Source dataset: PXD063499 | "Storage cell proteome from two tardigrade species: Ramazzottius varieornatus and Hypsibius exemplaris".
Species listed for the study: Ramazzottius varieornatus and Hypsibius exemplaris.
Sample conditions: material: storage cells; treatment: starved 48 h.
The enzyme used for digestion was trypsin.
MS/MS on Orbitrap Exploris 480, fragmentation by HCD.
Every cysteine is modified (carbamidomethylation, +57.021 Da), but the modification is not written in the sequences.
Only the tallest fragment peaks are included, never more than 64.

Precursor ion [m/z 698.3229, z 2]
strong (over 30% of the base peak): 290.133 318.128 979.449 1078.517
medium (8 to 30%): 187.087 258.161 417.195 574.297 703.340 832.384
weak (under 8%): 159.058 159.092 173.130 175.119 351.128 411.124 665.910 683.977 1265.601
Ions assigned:
mz,ion
175.119,y1
574.297,y5
703.340,y6
832.384,y7
979.449,y8
1078.517,y9
318.128,b2
417.195,b3
290.133,a2
159.092,immonium W
Best hit: MWVFEEEVNGR (confidence 0.99)
Calculated mass: 1394.6289 Da
Matched intensity: 86%
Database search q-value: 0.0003
From protein: Glycerol-3-phosphate dehydrogenase [NAD(+)] (RvY_17629-1, A0A1D1W2T2)
Residues: 46-56
Species: Ramazzottius varieornatus